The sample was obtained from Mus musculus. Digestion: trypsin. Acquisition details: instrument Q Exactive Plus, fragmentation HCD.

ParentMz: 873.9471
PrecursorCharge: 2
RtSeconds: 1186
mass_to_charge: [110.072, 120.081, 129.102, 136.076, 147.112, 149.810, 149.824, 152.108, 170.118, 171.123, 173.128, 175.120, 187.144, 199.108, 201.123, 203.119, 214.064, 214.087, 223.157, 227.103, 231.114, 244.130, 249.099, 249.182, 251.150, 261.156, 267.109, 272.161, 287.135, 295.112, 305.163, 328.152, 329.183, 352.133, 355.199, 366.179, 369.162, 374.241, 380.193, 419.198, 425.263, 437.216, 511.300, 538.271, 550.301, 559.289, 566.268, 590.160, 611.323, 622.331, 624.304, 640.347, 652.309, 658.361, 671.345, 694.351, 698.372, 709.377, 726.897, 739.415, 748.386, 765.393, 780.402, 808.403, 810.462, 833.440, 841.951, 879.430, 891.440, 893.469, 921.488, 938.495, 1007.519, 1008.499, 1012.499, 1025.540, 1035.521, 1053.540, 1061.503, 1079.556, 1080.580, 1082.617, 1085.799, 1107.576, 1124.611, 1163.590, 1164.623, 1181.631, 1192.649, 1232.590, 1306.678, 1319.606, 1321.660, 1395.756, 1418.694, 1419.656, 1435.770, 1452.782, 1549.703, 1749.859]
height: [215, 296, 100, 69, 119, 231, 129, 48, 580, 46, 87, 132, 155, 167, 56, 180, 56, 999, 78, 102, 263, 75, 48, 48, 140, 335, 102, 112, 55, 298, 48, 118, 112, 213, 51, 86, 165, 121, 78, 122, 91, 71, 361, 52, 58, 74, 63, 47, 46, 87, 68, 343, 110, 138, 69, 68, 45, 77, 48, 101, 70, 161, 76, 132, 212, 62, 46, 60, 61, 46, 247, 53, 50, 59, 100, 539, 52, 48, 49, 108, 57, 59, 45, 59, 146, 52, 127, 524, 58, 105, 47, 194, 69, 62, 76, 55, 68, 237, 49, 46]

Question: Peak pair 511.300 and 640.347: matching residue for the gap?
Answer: A gap of 129.047 fits glutamate (E), residue mass 129.043.

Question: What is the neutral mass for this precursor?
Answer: The value is 1745.880 Da, the product of (m/z − 1.00728) and 2.

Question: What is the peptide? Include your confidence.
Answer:
1) FM(ox)GK(hib)GVSQAVEHINK | very likely

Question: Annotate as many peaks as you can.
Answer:
- y1, 147.112
- y2, 261.156
- y3, 374.241
- y4, 511.300
- y5, 640.347
- y6, 739.415
- y9, 1025.540
- y10, 1124.611
- y11, 1181.631
- y12, 1395.756
- y13, 1452.782
- y13 2+, 726.897
- b2, 295.112
- b3, 352.133
- b4, 566.268
- y1-H2O, 129.102
- y2-NH3, 244.130
- y5-H2O, 622.331
- y8-NH3, 921.488
- y9-H2O, 1007.519
- y10-NH3, 1107.576
- y13-NH3, 1435.770
- b2-CH4SO, 231.114
- b5-CH4SO, 559.289
- b6-CH4SO, 658.361
- a4, 538.271
- parent-CH4SO 2+, 841.951
- int SQA, 287.135
- int GK(hib)G, 329.183
- int VEH, 366.179
- int EHI, 380.193
- int M(ox)GK(hib), 419.198
- int AVEH, 437.216
- immonium H, 110.072
- immonium F, 120.081

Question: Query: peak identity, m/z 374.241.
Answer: The peak at m/z 374.241 is the ion y3, which here means the last 3 residues (INK), charge 1+.

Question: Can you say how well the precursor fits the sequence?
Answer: Theoretical m/z 873.9458; mass error +1.5 ppm.

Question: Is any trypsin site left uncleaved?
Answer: Zero.